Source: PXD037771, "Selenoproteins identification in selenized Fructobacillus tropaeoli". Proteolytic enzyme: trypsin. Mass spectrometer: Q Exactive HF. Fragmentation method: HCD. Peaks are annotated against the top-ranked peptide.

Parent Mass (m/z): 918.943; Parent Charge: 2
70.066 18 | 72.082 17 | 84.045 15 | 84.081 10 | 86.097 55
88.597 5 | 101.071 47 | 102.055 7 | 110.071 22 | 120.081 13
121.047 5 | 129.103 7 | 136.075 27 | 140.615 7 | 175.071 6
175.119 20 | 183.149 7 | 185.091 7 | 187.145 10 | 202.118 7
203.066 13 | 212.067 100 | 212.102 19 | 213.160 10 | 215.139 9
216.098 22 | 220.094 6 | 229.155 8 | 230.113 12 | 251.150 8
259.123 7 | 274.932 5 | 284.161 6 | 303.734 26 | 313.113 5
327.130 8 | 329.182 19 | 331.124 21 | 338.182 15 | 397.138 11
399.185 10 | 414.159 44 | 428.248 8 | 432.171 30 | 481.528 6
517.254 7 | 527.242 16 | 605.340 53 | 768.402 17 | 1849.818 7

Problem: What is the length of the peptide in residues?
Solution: Residues: 15.

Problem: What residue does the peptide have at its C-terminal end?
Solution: Arginine (R).

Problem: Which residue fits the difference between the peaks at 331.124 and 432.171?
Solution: Difference 101.047, in line with threonine (T) (residue mass 101.048).

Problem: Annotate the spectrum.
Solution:
- y1, 175.12
- y2, 338.18
- y5, 605.34
- y6, 768.40
- b2, 203.07
- b3, 331.12
- b4, 432.17
- b3-H2O, 313.11
- b4-H2O, 414.16
- b5-H2O, 527.24
- a2, 175.07
- internal TL-CO, 187.15
- internal QT-CO, 202.12
- internal QT-H2O, 212.10
- internal TL, 215.14
- internal QT, 230.11
- imm P, 70.07
- imm V, 72.08
- imm Q-NH3, 84.05
- imm L/I, 86.10
- imm Q, 101.07
- imm F, 120.08
- imm Y, 136.08

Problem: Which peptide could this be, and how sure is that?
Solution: SDQTLYDFVYPGIYR
Certainty: high

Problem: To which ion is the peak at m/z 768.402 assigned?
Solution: For m/z 768.402, the assignment is y6: the last 6 residues (YPGIYR), charge 1+.

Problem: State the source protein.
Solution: Flagellum-specific peptidoglycan hydrolase FlgJ (FlgJ) (R53137_KAKDMLNK_01334, A0ABM9MZM7), residues 183 to 197 (other genes whose proteins hold it: 1).